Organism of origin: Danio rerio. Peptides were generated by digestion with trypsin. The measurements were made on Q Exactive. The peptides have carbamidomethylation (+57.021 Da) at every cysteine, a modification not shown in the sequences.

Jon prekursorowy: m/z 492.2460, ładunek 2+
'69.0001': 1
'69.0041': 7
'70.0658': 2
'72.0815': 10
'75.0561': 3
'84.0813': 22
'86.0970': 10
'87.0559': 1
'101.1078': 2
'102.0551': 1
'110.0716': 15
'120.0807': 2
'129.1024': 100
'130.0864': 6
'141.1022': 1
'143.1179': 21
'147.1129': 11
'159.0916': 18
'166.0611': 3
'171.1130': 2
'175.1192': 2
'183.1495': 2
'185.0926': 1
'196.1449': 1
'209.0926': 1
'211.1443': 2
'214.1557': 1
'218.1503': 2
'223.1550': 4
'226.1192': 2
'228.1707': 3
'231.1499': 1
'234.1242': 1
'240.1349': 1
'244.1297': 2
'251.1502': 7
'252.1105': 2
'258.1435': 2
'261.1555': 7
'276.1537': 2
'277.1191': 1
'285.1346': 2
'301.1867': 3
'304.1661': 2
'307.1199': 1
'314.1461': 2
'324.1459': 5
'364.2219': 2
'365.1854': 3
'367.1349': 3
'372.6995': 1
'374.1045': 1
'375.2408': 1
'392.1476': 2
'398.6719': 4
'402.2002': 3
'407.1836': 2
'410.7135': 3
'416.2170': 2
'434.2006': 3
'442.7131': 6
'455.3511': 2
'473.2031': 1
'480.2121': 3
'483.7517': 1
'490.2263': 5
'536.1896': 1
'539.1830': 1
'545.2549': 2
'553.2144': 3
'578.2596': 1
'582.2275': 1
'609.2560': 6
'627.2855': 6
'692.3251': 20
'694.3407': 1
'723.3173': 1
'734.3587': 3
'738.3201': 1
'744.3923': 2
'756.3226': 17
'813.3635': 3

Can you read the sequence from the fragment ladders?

The precursor ion at m/z 492.2460 carries charge 2+, so its neutral mass is 982.477 Da.

y series, C-terminal end first, starting from the mass of water plus a proton (19.018):
y1 147.1129: +128.0951 = K
y2 218.1503: +71.0374 = A
y3 365.1854: +147.0351 = M(+15.99)
y4 480.2121: +115.0267 = D
y5 609.2560: +129.0439 = E
y6 756.3226: +147.0666 = F
Intact peptide (MH+) less the final y ion: 227.16 = tentatively K + V, order unknown

The b ions, taken from the N-terminus, build up from a proton (1.007):
b2 228.1707: +227.1634 = tentatively K + V, order unknown
b3 375.2408: +147.0701 = F

These steps get as far as <227.1634>FEDM(ox)AK, leaving the gaps open.

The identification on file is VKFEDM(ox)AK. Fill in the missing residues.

227.1634 Da is VK, whose residues add up to 227.163.
The peptide's calculated mass is 982.479 Da.

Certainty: 99%
Peak annotations:
* 72.0815 = imm(V)
* 84.0813 = imm(K-NH3)
* 101.1078 = imm(K)
* 102.0551 = imm(E)
* 120.0807 = imm(F)
* 129.1024 = y1-H2O
* 130.0864 = y1-NH3
* 147.1129 = y1
* 211.1443 = b2-NH3
* 218.1503 = y2
* 228.1707 = b2
* 244.1297 = b4-NH3++
* 301.1867 = y3-CH4SO
* 365.1854 = y3
* 375.2408 = b3
* 410.7135 = y7-CH4SO++
* 416.2170 = y4-CH4SO
* 434.2006 = y7-NH3++
* 442.7131 = y7++
* 480.2121 = y4
* 545.2549 = y5-CH4SO
* 609.2560 = y5
* 692.3251 = y6-CH4SO
* 738.3201 = y6-H2O
* 756.3226 = y6